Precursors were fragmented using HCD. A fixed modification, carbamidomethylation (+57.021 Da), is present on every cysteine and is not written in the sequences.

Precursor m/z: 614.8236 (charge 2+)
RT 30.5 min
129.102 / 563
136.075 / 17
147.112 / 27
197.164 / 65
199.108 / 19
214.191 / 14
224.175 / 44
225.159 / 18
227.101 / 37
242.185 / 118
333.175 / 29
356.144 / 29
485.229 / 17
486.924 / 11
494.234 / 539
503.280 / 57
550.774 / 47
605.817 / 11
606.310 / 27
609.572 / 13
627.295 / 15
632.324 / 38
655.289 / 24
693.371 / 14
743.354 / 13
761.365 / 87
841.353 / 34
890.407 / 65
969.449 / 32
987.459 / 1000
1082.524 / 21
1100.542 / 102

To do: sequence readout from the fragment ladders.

The 2+ precursor ion, m/z 614.8236, has neutral mass 1227.633 Da.

y ladder, read from the C-terminal end, beginning with water plus a proton (19.018):
y1 147.112: +128.094 = K
y? 333.175: +186.063 = a gap consistent with W, or A + D, or E + G
y? 503.280: +170.105 = a gap consistent with A + V, or G + L/I
y? 632.324: +129.044 = E
y? 761.365: +129.041 = E
y? 890.407: +129.042 = E
y? 987.459: +97.052 = P
y? 1100.542: +113.083 = L/I
Step from the last y ion to MH+: 128.10 = K

In the b series, reading runs from the N-terminus and begins at a proton (1.007):
b2 242.185: +241.178 = a gap consistent with K + L/I
b? 1082.524: +840.339 = a gap, left open
Step from the final b ion to the whole peptide (MH+ - H2O): 128.11 = K

Reading, N- to C-terminus: KLPEEE<gap 170.105><gap 186.063>K (unresolved stretches are given as masses). L is written for L/I.

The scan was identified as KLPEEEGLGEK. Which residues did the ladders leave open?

GL accounts for the 170.105 gap (calc. 170.106).
GE accounts for the 186.063 gap (calc. 186.064).
Whole peptide: calculated 1227.635 Da, measured 1227.633.

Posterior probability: 99%
Ions assigned:
y1-H2O+	129.102
y1+	147.112
internal-PE-CO	199.108
a2+	214.191
b2-H2O+	224.175
b2-NH3+	225.159
internal-PE	227.101
b2+	242.185
y3+	333.175
internal-PEE	356.144
y9-H2O++	485.229
y9++	494.234
y5+	503.280
y10++	550.774
precursor-H2O++	605.817
precursor-NH3++	606.310
y6+	632.324
internal-PEEEGL	655.289
y7-H2O+	743.354
y7+	761.365
y8+	890.407
y9-H2O+	969.449
y9+	987.459
b10+	1082.524
y10+	1100.542